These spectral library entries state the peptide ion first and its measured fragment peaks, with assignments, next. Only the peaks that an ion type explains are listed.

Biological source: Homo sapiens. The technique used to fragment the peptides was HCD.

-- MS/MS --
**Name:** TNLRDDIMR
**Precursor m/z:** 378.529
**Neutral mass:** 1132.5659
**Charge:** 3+
Peak m/z,RA,annotation
459.745,999,y7^2
516.767,974,y8^2
508.254,609,y8-NH3^2
306.160,378,y2
175.119,315,y1
419.244,296,y3
403.204,179,y6^2
649.301,169,y5
534.268,124,y4
289.134,109,y2-NH3
698.309,58,b6-NH3
216.097,57,b2
394.689,54,y6-NH3^2
158.093,53,y1-NH3
632.274,34,y5-NH3
450.736,28,y7-H2O^2
112.087,25,Imm-R-NH3
Confidence: 99%

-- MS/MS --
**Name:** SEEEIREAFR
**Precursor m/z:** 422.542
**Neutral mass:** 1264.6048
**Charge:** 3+
Peak m/z,RA,annotation
525.271,999,y8^2
189.087,810,a2
175.119,679,y1
396.229,633,y6^2
120.081,437,Imm-F
217.081,285,b2
522.266,275,y4
661.340,270,y5-NH3
460.751,262,y7^2
102.055,259,Imm-E
516.266,254,y8-H2O^2
589.793,246,y9^2
393.223,233,y3
580.786,201,y9-H2O^2
158.092,174,y1-NH3
774.424,157,y6-NH3
231.097,150,internal EE-CO
241.081,149,internal EE-H2O
339.687,131,y5^2
259.092,104,internal EE
112.087,100,Imm-R-NH3
Confidence: 99%